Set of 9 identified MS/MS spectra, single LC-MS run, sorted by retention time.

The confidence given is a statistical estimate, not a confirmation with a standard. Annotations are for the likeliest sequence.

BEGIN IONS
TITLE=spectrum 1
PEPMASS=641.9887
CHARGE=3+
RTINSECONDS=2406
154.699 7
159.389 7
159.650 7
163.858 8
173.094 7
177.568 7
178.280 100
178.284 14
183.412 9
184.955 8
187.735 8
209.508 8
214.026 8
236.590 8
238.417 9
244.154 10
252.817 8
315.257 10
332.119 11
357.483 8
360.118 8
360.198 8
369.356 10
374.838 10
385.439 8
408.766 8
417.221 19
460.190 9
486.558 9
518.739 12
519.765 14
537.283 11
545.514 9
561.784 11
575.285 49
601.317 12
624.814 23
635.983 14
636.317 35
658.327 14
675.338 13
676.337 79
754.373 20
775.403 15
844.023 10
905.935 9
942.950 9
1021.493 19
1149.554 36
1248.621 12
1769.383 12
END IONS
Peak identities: 360.198 [y4], 417.221 [y5], 575.285 [y7], 624.814 [b12++], 635.983 [p-H2O+++], 636.317 [p-NH3+++], 658.327 [y8-H2O], 675.338 [b13++], 676.337 [y8], 754.373 [b15++], 775.403 [y9], 905.935 [y19++], 1021.493 [b10], 1149.554 [b11], 1248.621 [b12]
Matches:
* LAGEHGIDLDQVTGTGAGGR, probability 0.90
Chemical formula: C79H130N26O30

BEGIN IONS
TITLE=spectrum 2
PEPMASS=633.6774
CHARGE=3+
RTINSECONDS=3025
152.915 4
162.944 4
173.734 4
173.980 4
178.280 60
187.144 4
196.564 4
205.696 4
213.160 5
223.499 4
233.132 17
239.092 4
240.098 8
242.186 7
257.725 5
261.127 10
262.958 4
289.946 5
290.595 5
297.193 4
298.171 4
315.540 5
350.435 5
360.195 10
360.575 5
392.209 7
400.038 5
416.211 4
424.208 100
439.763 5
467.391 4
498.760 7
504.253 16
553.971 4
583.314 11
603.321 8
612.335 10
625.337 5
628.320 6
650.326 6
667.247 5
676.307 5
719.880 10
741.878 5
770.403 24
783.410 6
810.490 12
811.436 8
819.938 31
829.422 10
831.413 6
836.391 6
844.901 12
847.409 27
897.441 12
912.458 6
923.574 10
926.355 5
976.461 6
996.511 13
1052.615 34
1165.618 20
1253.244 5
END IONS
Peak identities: 242.186 [b2], 392.209 [y8-CH4SO++], 424.208 [y8++], 504.253 [y5], 603.321 [y6], 628.320 [y12-H2O++], 783.410 [y8-CH4SO], 810.490 [b8], 829.422 [y16++], 847.409 [y8], 912.458 [y9-CH4SO], 923.574 [b9], 1052.615 [b10]
Matches:
* LKPGMVLAIEPM[+15.9949]VNAGSR, probability 0.90
Chemical formula: C82H143N23O24S2

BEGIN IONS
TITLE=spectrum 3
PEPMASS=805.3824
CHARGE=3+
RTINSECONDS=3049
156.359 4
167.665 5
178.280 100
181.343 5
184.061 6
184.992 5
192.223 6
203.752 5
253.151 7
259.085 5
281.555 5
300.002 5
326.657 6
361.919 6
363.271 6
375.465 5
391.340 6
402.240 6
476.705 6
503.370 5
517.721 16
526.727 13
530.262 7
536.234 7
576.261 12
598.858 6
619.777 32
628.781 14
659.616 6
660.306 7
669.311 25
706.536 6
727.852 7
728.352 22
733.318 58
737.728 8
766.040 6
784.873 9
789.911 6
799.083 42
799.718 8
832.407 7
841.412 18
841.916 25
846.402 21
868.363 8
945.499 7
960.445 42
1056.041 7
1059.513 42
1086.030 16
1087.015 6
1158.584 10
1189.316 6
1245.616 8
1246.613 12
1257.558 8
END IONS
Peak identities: 526.727 [b10-H2O++], 530.262 [y9++], 576.261 [b11-H2O++], 619.777 [b12-H2O++], 628.781 [b12++], 669.311 [b13-H2O++], 727.852 [b14++], 733.318 [y6], 784.873 [b15++], 832.407 [b16-H2O++], 841.412 [b16++], 841.916 [b16++ 13C], 846.402 [y7], 868.363 [b8], 960.445 [y8], 1059.513 [y9], 1158.584 [y10], 1245.616 [y11], 1246.613 [y11 13C]
Matches:
* C[+71.0371]AADHVAETTVSVVNLPNDEMK, probability 0.90

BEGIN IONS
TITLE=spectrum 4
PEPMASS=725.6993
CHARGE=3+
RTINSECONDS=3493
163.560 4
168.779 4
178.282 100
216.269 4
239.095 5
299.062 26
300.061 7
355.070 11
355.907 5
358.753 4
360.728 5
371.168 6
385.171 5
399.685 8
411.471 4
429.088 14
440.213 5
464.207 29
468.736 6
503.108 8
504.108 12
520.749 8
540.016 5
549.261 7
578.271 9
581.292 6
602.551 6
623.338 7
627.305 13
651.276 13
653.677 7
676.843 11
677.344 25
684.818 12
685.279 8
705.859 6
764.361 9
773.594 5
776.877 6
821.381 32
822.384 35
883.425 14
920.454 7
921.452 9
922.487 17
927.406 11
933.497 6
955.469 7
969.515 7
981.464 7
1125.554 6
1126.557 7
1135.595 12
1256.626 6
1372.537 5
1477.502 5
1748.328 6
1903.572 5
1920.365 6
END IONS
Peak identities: 399.685 [b7++], 464.207 [b8++], 520.749 [b9++], 549.261 [b10++], 623.338 [y5], 627.305 [b12++], 684.818 [b13++], 685.279 [b6], 776.877 [b15++], 922.487 [y8], 927.406 [b8], 1135.595 [y11]
Matches:
* [-17.0265]-QNQHGHLEIGGVDALYLAEK, probability 0.90
Chemical formula: C96H147N27O31

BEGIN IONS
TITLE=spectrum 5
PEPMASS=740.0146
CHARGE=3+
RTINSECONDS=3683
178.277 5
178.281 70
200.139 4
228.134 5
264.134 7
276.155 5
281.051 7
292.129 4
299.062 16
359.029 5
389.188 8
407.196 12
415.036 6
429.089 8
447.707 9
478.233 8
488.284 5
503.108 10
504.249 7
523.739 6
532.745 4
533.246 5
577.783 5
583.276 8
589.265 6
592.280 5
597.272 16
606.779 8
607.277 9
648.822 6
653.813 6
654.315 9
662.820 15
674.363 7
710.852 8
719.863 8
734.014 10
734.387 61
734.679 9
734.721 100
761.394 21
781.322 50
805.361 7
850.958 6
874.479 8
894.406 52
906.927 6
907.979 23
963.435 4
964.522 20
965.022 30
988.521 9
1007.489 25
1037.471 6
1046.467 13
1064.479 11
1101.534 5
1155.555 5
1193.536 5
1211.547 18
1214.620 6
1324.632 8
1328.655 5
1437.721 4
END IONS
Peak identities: 276.155 [y2], 389.188 [y3-H2O], 407.196 [y3], 447.707 [y7++], 478.233 [y4], 504.249 [y8++], 523.739 [b9-H2O++], 532.745 [b9++], 533.246 [b9++ 13C], 577.783 [y9++], 589.265 [y5-H2O], 597.272 [b10-H2O++], 607.277 [y5], 653.813 [b11-H2O++], 654.315 [b11-H2O++ 13C], 662.820 [b11++], 710.852 [b12-NH3++], 734.014 [p-H2O+++], 781.322 [y6], 805.361 [b6], 894.406 [y7], 963.435 [b8], 1007.489 [y8], 1046.467 [b9-H2O], 1064.479 [b9], 1193.536 [b10-H2O], 1211.547 [b10], 1324.632 [b11], 1437.721 [b12]
Matches:
* YYHNNLTGTFILC[+71.0371]EAMEK, probability 0.90
Probably co-isolated: QYLNSSRPTAINLSWALER (3+, m/z 740.39): 292.129 [b2], 488.284 [y4], 674.363 [y5], 761.394 [y6], 874.479 [y7], 988.521 [y8]

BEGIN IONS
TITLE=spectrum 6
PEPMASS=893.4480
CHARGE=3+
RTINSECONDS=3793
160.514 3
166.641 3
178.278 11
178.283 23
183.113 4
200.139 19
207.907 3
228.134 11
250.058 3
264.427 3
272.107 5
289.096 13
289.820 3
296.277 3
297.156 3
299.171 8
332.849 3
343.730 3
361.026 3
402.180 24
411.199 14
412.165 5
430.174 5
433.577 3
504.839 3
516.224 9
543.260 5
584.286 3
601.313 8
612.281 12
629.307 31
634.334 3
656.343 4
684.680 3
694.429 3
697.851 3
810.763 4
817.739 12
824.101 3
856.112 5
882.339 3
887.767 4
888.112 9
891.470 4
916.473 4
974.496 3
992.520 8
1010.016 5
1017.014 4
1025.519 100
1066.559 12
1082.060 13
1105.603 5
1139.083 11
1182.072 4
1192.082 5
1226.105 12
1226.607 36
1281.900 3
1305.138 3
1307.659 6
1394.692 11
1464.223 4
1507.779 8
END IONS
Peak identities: 200.139 [a2], 228.134 [b2], 272.107 [internal PC[+71.0371]], 289.096 [internal C[+71.0371]N], 402.180 [b3], 430.174 [internal PC[+71.0371]SA], 516.224 [b4], 543.260 [internal PC[+71.0371]SAL], 601.313 [a5], 612.281 [b5-NH3], 629.307 [b5], 634.334 [y5], 656.343 [internal PC[+71.0371]SALL], 697.851 [y13++], 817.739 [y22+++], 887.767 [p-NH3+++], 891.470 [y8], 992.520 [y9], 1017.014 [y19-NH3++], 1025.519 [y19++], 1082.060 [y20++], 1105.603 [y10], 1139.083 [y21++], 1226.105 [y22++], 1307.659 [y12], 1394.692 [y13], 1507.779 [y14]
Matches:
* NLC[+71.0371]NIPC[+71.0371]SALLSSDITASVNC[+71.0371]AKK, probability 0.90

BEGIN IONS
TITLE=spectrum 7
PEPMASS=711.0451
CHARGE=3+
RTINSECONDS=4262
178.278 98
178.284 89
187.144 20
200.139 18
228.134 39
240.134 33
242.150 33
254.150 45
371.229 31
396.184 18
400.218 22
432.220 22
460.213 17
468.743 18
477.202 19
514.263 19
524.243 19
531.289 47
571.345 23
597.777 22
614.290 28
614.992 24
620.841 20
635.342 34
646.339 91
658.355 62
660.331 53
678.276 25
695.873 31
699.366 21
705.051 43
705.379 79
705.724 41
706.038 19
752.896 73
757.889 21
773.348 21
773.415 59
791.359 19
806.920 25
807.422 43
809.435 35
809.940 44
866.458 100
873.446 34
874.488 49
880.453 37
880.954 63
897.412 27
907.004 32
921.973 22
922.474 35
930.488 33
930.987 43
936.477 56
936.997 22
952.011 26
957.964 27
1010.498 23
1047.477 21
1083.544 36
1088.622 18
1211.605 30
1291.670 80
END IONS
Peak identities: 254.150 [b3-H2O], 400.218 [b4], 514.263 [b5], 646.339 [y11++], 658.355 [y17+++], 695.873 [y12++], 752.896 [y13++], 809.435 [y14++], 809.940 [y14++ 13C], 866.458 [y15++], 897.412 [y7], 921.973 [y16-NH3++], 922.474 [y16-NH3++ 13C], 930.488 [y16++], 930.987 [y16++ 13C], 1010.498 [y8], 1291.670 [y11]
Matches:
* GTLQNINVPALLC[+71.0371]FGEDKK, probability 0.90

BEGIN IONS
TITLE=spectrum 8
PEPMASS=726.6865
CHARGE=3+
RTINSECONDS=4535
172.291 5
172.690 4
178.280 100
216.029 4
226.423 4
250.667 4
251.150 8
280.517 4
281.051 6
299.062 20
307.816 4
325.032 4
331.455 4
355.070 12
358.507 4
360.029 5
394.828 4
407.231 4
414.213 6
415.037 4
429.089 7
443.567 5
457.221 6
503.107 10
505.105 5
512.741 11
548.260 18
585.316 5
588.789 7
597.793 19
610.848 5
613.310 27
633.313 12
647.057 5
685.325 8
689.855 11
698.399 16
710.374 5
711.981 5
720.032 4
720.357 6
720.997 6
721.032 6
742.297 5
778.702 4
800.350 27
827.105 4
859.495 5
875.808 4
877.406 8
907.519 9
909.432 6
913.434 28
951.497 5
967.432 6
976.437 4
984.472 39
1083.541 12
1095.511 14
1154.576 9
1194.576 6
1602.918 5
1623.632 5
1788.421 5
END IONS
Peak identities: 407.231 [y3], 457.221 [y7++], 512.741 [b9++], 548.260 [b10++], 588.789 [b11-H2O++], 597.793 [b11++], 633.313 [b12++], 685.325 [y5], 689.855 [b13++], 800.350 [y6], 877.406 [b8], 913.434 [y7], 984.472 [y8], 1083.541 [y9], 1095.511 [b10], 1154.576 [y10], 1194.576 [b11]
Matches:
* KDGTPTYNFAVAIDDYLM[+15.9949]K, probability 0.90
Chemical formula: C98H148N22O32S

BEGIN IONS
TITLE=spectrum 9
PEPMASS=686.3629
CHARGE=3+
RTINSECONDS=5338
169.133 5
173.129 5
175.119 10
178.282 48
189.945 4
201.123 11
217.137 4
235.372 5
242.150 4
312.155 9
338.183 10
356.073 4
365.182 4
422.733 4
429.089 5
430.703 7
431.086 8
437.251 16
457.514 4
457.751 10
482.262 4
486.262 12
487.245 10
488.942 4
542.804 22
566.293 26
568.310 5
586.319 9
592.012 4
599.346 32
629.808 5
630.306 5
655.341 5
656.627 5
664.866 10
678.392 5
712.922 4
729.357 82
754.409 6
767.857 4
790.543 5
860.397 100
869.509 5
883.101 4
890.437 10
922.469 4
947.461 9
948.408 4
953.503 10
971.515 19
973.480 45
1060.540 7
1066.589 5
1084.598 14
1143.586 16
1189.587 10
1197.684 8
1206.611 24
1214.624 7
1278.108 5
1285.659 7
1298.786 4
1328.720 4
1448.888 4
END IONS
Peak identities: 173.129 [a2], 175.119 [y1], 201.123 [b2], 242.150 [internal VAA], 338.183 [y2], 365.182 [y5++], 430.703 [y6++], 437.251 [y3], 487.245 [y7++], 566.293 [y4], 568.310 [b6-H2O], 586.319 [b6], 655.341 [b7-H2O], 729.357 [y5], 754.409 [b8-H2O], 860.397 [y6], 953.503 [b11-H2O], 971.515 [b11], 973.480 [y7], 1066.589 [b12-H2O], 1084.598 [b12], 1143.586 [y9], 1197.684 [b13], 1214.624 [y10], 1285.659 [y11], 1328.720 [b14]
Matches:
* VTSLNASVAAGLLMYEVYR, probability 0.99
Chemical formula: C92H149N23O28S

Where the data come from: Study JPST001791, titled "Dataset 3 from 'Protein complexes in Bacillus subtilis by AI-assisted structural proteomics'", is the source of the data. Biological source: Bacillus subtilis subsp. subtilis str. 168. In-cell crosslinking mass spectrometry with the cleavable crosslinker DSSO was used to map protein-protein interactions in Bacillus subtilis. For this dataset the soluble proteome of crosslinked cells was separated by protein size exclusion chromatography into pools, each digested, with crosslinked peptides enriched and fractionated by cation exchange and peptide size exclusion chromatography before LC-MS; results were used to validate AlphaFold-Multimer models. Sample conditions: strain: 168; material: cells, soluble proteome; treatment: in-cell crosslinking with DSSO; extract: crosslinked peptides enriched by cation exchange and size exclusion chromatography. The proteins had been digested by trypsin. The experiment used Orbitrap Fusion Lumos as its mass spectrometer.